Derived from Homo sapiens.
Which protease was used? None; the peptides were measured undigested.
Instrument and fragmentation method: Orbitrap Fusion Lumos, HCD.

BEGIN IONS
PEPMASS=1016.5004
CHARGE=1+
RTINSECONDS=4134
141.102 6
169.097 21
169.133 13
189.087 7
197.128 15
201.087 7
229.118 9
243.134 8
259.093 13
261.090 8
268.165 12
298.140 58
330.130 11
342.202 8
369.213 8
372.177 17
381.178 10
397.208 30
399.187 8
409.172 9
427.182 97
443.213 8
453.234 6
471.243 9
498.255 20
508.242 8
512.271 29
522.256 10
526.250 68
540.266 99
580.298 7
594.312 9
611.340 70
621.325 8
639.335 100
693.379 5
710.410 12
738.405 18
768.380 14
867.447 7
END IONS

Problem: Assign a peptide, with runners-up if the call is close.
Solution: VPAEELVEM
Est. probability: 99%
Other possibilities: none

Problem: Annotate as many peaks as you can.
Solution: 197.128: b2, 268.165: b3, 397.208: b4, 526.250: b5, 639.335: b6, 738.405: b7, 867.447: b8, 261.090: y2-H2O, 508.242: b5-H2O, 621.325: b6-H2O, 169.133: a2, 369.213: a4, 498.255: a5, 611.340: a6, 710.410: a7, 298.140: int. PAE, 330.130: int. AEE, 342.202: int. ELV, 372.177: int. EEL, 427.182: int. PAEE, 443.213: int. AEEL, 471.243: int. EELV, 540.266: int. PAEEL

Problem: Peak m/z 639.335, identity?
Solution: The signal at m/z 639.335 corresponds to b6, namely the first 6 residues (VPAEEL), charge 1+.

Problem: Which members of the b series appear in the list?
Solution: b2, b3, b4, b5, b6, b7 and b8.